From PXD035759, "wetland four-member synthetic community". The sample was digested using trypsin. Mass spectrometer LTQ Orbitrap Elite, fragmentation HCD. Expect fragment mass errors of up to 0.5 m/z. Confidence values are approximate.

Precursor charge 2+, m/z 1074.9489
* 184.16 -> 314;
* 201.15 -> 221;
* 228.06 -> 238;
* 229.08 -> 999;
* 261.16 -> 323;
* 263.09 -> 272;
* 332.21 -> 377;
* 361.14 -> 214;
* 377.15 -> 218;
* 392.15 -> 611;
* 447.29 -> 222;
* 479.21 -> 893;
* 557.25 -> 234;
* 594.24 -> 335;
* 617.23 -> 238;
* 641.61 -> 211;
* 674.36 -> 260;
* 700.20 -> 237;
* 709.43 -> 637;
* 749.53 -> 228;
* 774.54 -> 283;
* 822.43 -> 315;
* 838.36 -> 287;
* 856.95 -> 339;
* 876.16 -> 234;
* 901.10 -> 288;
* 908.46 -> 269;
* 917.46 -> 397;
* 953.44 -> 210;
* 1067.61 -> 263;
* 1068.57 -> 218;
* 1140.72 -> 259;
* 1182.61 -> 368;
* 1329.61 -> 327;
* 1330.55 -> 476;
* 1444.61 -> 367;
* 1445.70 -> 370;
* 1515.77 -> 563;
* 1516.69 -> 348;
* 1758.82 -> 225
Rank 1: NNYNQADFDNMIDDFANK
Reliability: almost certain, 99%
Alternatives: none found
Mods: none | Mass error: -1.0 ppm | Share of listed intensity explained: 60% | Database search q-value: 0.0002 | Protein: Uncharacterized protein (Ccel_0254, B8I561) | Neutral mass: 2147.883 Da | Residues the ladder does not order: N4-Q5, N17-K18
Assigned peaks: 201.15 = a2; 229.08 = b2; 261.16 = y2; 332.21 = y3; 392.15 = b3; 479.21 = y4; 594.24 = y5; 617.23 = b5-NH3; 709.43 = y6; 749.53 = y13-H2O 2+; 822.43 = y7; 953.44 = y8; 1067.61 = y9; 1068.57 = y9 13C; 1182.61 = y10; 1329.61 = y11; 1444.61 = y12; 1445.70 = y12 13C; 1515.77 = y13; 1516.69 = y13 13C